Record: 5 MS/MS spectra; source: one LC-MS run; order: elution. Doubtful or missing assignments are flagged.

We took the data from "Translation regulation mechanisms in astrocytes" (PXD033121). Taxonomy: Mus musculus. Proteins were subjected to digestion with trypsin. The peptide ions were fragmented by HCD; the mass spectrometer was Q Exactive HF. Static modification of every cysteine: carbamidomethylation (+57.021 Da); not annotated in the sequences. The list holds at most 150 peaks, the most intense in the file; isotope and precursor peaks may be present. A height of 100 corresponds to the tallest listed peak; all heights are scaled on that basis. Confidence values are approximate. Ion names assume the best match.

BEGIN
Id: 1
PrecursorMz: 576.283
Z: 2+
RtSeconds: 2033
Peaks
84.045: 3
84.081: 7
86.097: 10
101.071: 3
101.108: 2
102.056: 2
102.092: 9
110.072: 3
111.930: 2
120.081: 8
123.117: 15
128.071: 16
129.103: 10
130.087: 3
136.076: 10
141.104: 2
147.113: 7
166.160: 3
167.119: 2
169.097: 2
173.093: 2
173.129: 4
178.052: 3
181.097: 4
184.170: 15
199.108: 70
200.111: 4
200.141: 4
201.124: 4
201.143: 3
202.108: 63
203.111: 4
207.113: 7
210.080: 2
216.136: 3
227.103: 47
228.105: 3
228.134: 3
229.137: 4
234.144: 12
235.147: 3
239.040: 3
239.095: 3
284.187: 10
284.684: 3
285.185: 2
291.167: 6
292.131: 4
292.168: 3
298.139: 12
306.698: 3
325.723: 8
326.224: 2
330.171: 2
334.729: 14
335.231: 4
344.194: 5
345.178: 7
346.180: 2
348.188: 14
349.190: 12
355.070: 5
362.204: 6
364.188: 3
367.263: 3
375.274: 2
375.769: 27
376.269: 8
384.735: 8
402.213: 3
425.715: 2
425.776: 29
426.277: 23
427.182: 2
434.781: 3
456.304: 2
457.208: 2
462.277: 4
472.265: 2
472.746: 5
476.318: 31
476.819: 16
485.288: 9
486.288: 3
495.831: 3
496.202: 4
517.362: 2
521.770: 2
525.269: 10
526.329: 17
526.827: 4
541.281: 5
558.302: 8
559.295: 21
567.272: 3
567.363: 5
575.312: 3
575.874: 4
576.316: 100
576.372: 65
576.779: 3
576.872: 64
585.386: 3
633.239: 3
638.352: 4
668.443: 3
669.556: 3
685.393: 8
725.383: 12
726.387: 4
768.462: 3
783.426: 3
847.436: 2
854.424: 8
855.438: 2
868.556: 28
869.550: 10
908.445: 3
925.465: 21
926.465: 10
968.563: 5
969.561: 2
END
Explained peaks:
199.108: a(2)
227.103: b(2)
925.465: y(8)
298.139: b(3)
725.383: y(6)
234.144: y(2)
136.076: immonium Y
129.103: y(1)-H2O
525.269: y(4)
86.097: immonium L/I
926.465: y(8) isotope
854.424: y(7)
147.113: y(1)
84.081: immonium K-NH3
345.178: y(3)-NH3
362.204: y(3)
344.194: y(3)-H2O
496.202: b(5)-H2O
726.387: y(6) isotope
638.352: y(5)
200.111: a(2) isotope
228.105: b(2) isotope
235.147: y(2) isotope
567.272: precursor-H2O(2+)
908.445: y(8)-NH3
364.188: int SLY
216.136: y(2)-H2O
130.087: y(1)-NH3
84.045: immonium E-H2O
101.071: immonium Q
346.180: int SLY-H2O
427.182: b(4)
102.056: immonium E
101.108: immonium K
Peptide matches: {"[+26.0157]-AEAESLYQSK": "85%"}
Residues the ladder does not order: A1-E2

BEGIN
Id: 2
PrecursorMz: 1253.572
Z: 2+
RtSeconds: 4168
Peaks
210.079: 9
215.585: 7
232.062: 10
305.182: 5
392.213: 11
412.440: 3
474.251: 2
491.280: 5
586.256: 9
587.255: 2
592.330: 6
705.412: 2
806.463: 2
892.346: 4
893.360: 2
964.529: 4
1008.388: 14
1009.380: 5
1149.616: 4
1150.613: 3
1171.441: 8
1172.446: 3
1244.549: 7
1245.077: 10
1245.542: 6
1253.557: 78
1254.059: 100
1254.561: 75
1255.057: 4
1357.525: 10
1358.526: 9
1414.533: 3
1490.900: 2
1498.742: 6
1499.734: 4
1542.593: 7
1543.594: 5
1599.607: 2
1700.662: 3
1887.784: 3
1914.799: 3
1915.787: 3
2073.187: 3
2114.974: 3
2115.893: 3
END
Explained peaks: none
Peptide matches: unidentified

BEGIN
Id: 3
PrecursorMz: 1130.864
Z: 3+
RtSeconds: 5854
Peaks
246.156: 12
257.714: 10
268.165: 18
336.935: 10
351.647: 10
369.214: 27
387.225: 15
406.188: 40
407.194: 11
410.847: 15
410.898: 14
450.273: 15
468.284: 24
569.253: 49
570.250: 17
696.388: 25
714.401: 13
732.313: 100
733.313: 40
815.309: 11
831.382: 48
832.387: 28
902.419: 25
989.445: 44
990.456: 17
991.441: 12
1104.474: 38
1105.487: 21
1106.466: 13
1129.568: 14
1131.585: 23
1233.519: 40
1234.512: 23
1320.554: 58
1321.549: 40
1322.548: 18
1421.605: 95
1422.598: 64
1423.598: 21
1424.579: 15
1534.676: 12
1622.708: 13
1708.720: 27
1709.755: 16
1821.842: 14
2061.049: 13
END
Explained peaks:
732.313: y(5)
1421.605: y(12)
1422.598: y(12) isotope
1320.554: y(11)
569.253: y(4)
831.382: y(6)
989.445: y(8)
733.313: y(5) isotope
406.188: y(3)
1321.549: y(11) isotope
1233.519: y(10)
1104.474: y(9)
832.387: y(6) isotope
369.214: b(4)-H2O
902.419: y(7)
468.284: b(5)-H2O
1234.512: y(10) isotope
1105.487: y(9) isotope
1423.598: y(12) 2nd isotope
268.165: b(3)-H2O
1322.548: y(11) 2nd isotope
990.456: y(8) isotope
387.225: b(4)
246.156: y(2)
407.194: y(3) isotope
Peptide matches: {"ATLTVDKSSSTAYMQLSSPTSEDSAVYYCAR isolated at M+1": "90%"}
Residues the ladder does not order: A1-T4, V5-P19, A30-R31

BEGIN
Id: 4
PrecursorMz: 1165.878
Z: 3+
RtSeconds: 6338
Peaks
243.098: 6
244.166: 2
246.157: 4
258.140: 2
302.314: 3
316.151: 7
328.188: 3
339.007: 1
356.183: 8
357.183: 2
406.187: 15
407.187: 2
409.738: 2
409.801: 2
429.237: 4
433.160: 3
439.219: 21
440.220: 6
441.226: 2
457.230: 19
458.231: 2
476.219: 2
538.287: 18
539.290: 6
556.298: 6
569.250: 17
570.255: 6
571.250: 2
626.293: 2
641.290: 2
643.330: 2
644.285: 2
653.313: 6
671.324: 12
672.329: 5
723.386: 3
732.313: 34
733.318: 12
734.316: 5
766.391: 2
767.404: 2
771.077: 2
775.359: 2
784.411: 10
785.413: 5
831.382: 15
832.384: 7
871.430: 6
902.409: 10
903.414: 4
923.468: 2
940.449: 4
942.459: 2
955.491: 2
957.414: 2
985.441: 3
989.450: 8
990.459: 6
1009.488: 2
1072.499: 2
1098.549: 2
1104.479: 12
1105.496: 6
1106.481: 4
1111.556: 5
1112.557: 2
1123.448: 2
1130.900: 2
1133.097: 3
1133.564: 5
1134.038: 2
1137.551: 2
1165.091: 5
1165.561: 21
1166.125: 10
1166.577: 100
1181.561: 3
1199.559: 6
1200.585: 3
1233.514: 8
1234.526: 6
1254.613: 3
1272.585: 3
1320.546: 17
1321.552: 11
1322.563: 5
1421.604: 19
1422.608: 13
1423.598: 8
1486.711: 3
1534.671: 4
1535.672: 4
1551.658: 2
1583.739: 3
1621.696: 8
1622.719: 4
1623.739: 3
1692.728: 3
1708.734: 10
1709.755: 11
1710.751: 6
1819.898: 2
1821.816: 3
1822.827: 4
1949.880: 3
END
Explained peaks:
732.313: y(5)
1421.604: y(12)
1320.546: y(11)
569.250: y(4)
831.382: y(6)
406.187: y(3)
1422.608: y(12) isotope
1104.479: y(9)
733.318: y(5) isotope
1321.552: y(11) isotope
902.409: y(7)
989.450: y(8)
1233.514: y(10)
832.384: y(6) isotope
316.151: int TVD
570.255: y(4) isotope
1234.526: y(10) isotope
990.459: y(8) isotope
734.316: y(5) 2nd isotope
1322.563: y(11) 2nd isotope
246.157: y(2)
903.414: y(7) isotope
1534.671: y(13)
1535.672: y(13) isotope
407.187: y(3) isotope
Peptide matches: {"ATM[+15.9949]TVDKSSSTAYMELARLTSEDSAVYYCAR isolated at M+2": "60%", "ATMTVDKSSSTAYM[+15.9949]ELARLTSEDSAVYYCAR isolated at M+2": "30%"}
The fragments leave the site open.

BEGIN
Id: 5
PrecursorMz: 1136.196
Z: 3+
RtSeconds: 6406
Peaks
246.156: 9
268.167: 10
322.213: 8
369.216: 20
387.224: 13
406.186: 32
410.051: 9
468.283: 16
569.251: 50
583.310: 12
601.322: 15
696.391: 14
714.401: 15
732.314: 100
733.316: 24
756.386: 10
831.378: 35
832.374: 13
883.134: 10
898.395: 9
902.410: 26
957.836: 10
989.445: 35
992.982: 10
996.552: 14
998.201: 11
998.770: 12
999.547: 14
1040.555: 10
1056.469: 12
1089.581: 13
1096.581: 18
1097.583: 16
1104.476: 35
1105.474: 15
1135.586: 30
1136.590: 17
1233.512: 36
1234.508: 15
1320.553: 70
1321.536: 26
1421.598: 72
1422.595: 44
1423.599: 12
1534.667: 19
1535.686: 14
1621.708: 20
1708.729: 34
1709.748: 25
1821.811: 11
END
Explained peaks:
732.314: y(5)
1421.598: y(12)
1320.553: y(11)
569.251: y(4)
1422.595: y(12) isotope
1233.512: y(10)
1104.476: y(9)
831.378: y(6)
989.445: y(8)
1708.729: y(15)
406.186: y(3)
902.410: y(7)
733.316: y(5) isotope
1621.708: y(14)
369.216: b(4)-H2O
1534.667: y(13)
468.283: b(5)-H2O
1105.474: y(9) isotope
1234.508: y(10) isotope
601.322: b(6)
387.224: b(4)
832.374: y(6) isotope
1423.599: y(12) 2nd isotope
583.310: b(6)-H2O
1821.811: y(16)
268.167: b(3)-H2O
992.982: b(19)(2+)
246.156: y(2)
Peptide matches: {"ATLTVDKSSSTAYMQLSSLTSEDSAVYYCAR isolated at M+1": "75%", "ATLTVDKSSSTAYMQ[+0.9840]LSSLTSEDSAVYYCAR": "25%"}
Either deamidation, or the instrument picked a heavier isotope.